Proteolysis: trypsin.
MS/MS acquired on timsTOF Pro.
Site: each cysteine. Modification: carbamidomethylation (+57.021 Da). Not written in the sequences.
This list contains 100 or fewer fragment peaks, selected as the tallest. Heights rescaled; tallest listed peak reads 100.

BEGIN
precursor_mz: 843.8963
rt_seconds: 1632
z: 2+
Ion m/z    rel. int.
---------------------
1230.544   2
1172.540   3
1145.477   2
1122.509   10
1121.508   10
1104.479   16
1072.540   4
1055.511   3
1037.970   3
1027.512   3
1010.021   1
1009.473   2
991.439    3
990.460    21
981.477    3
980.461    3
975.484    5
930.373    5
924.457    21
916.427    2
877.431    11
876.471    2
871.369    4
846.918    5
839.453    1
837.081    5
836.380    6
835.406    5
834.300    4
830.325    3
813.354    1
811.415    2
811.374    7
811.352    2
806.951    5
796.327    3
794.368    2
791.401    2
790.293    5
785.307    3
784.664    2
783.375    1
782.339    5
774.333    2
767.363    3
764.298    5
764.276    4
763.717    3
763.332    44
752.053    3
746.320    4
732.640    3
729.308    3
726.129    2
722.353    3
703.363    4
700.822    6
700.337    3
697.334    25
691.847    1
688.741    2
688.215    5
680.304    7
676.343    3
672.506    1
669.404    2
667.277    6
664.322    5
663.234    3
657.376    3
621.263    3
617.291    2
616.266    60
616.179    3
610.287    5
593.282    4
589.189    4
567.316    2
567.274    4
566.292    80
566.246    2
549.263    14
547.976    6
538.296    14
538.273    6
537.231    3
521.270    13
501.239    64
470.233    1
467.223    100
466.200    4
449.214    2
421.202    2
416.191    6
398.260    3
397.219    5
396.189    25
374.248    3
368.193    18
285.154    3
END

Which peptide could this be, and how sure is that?
(-17.03)-QLGNAVMNLFDPNDR 99%

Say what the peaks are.
| m/z | ion |
|---|---|
| 501.239 | y4 |
| 616.266 | y5 |
| 763.332 | y6 |
| 990.460 | y8 |
| 1121.508 | y9 |
| 396.189 | b4 |
| 467.223 | b5 |
| 566.292 | b6 |
| 697.334 | b7 |
| 811.374 | b8 |
| 924.457 | b9 |
| 1104.479 | y9-NH3 |
| 449.214 | b5-H2O |
| 549.263 | b6-NH3 |
| 680.304 | b7-NH3 |
| 368.193 | a4 |
| 538.296 | a6 |
| 783.375 | a8 |
| 285.154 | internal LGN |
| 1122.509 | y9 13C |

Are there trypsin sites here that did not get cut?
The peptide contains none.

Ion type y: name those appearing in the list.
y4, y5, y6, y8 and y9.

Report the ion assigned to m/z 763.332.
At m/z 763.332 the ion is y6, which denotes the last 6 residues (FDPNDR), charge 1+.

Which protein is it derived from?
Alpha-mannosidase (AMS1, P22855), residues 241 to 255.